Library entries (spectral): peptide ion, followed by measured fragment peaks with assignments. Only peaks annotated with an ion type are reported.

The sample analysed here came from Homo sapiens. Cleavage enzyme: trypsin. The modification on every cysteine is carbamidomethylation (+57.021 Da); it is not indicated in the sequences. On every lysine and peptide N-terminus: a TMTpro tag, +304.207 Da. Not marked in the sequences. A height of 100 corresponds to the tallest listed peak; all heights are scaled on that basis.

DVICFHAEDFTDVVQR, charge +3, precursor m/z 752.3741
110.072 = 100 Imm-H
112.087 = 3 Imm-R-NH3
120.081 = 36 Imm-F
175.119 = 24 y1+
181.108 = 4 HA-CO internal
209.103 = 7 HA internal
228.134 = 3 VQ internal
257.140 = 7 FH-CO internal
285.135 = 5 FH internal
303.177 = 4 y2+
305.215 = 5 tag ion
364.151 = 2 DFT internal
385.220 = 3 y3-NH3+
402.246 = 5 y3+
420.241 = 22 b1+
445.165 = 2 CFH internal
491.315 = 4 a2+
501.314 = 30 y4+
519.310 = 29 b2+
604.399 = 3 a3+
616.341 = 3 y5+
632.394 = 32 b3+
717.388 = 5 y6+
764.430 = 5 a4+
792.424 = 24 b4+
864.457 = 16 y7+
911.499 = 7 a5+
939.492 = 12 b5+
979.483 = 8 y8+
1048.556 = 6 a6+
1076.552 = 6 b6+
1090.520 = 2 y9-H2O+
1108.526 = 11 y9+
1179.564 = 15 y10+
1316.621 = 7 y11+
1391.656 = 4 b9+
Match confidence: 99%

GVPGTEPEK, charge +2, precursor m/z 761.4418
155.082 = 3 PG internal
227.103 = 3 EP internal
238.119 = 3 PGT-H2O internal
256.129 = 5 PGT internal
305.214 = 15 tag ion
334.241 = 5 a1+
362.236 = 95 b1+
385.172 = 11 PGTE internal
433.309 = 63 a2+
451.320 = 34 y1+
461.304 = 100 b2+
580.363 = 4 y2+
611.267 = 6 PGTEPE internal
615.378 = 5 b4+
659.405 = 3 y3-H2O+
677.415 = 87 y3+
688.431 = 3 a5+
698.414 = 1 b5-H2O+
716.426 = 8 b5+
788.447 = 6 y4-H2O+
806.458 = 7 y4+
817.473 = 5 a6+
827.458 = 3 b6-H2O+
845.468 = 20 b6+
964.527 = 5 y6+
1043.568 = 8 y7-H2O+
1061.580 = 55 y7+
1071.566 = 3 b8+
1160.648 = 2 y8+
Match confidence: 99%

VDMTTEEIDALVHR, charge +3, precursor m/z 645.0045
102.055 = 32 Imm-E
104.053 = 26 Imm-M
110.072 = 23 Imm-H
158.092 = 4 y1-NH3+
175.119 = 45 y1+
185.092 = 12 TT-H2O internal
187.071 = 3 DA internal
203.103 = 9 TT internal
213.087 = 6 TE-H2O internal
229.118 = 4 ID internal
231.097 = 13 TE internal
237.134 = 5 VH internal
241.082 = 6 EE-H2O internal
259.092 = 7 EE internal
295.151 = 16 y2-NH3+
300.155 = 9 IDA internal
305.214 = 5 tag ion
312.178 = 21 y2+
360.141 = 4 TEE internal
376.288 = 6 a1+
404.283 = 21 b1+
411.246 = 22 y3+
519.310 = 100 b2+
524.330 = 16 y4+
578.341 = 4 y5-NH3+
595.367 = 54 y5+
622.355 = 6 a3+
650.350 = 47 b3+
693.370 = 4 y6-NH3+
710.395 = 56 y6+
723.403 = 5 a4+
733.387 = 34 b4-H2O+
751.398 = 22 b4+
823.478 = 24 y7+
834.435 = 33 b5-H2O+
852.447 = 10 b5+
934.507 = 4 y8-H2O+
952.521 = 22 y8+
963.476 = 4 b6-H2O+
981.488 = 14 b6+
1063.553 = 5 y9-H2O+
1081.564 = 10 y9+
1110.530 = 11 b7+
1182.612 = 6 y10+
Match confidence: 99%